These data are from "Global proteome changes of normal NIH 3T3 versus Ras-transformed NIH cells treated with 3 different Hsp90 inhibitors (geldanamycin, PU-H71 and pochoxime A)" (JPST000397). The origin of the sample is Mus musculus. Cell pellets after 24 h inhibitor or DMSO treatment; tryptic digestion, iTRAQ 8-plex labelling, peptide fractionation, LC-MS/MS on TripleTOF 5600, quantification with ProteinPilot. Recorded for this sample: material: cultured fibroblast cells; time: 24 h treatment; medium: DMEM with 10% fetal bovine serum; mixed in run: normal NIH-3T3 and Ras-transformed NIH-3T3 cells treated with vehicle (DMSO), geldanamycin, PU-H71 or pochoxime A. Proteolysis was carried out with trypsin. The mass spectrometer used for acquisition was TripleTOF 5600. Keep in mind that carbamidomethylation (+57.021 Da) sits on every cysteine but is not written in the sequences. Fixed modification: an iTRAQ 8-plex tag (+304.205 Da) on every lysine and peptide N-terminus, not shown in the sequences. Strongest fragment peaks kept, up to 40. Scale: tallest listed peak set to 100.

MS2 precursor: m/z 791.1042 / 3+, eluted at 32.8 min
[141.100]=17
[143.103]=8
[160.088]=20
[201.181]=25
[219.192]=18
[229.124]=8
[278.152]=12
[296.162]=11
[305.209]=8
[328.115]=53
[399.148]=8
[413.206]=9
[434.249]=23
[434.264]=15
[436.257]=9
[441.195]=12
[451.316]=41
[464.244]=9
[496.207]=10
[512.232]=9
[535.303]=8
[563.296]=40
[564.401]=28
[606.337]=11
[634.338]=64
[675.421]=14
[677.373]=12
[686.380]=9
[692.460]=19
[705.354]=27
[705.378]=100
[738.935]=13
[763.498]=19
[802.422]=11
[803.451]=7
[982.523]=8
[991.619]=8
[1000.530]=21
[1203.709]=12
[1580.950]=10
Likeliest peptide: EEAAPPTPAPDDLAQLK
Reliability: 0.99
Modifications: only the fixed ones
Molecular formula: C91[13C]14H171N25[15N]2O34
Calculated mass: 2370.2892 Da
Precursor error: +0.7 ppm
Intensity explained: 72%
Protein: Protein LYRIC (Mtdh, Q80WJ7)
Location: 90-106
Taxon: Mus musculus
Measured neutral mass: 2370.291 Da
Order taken from the database: P6-T7, P8-A9, P10-D11, D12-L13
Interpreted peaks: {"y1": 451.316, "y2": 564.401, "y3": 692.460, "y4": 763.498, "y6": 991.619, "y8": 1203.709, "y10++": 686.380, "b1": 434.249, "b2": 563.296, "b3": 634.338, "b4": 705.378, "b5": 802.422, "b7": 1000.530, "y3-NH3": 675.421, "b7-H2O": 982.523, "a2": 535.303, "a3": 606.337, "a4": 677.373, "int PPT": 296.162, "int PDD": 328.115, "int APDD": 399.148, "int PDDL": 441.195, "int PAPDD": 496.207, "int PDDLA": 512.232}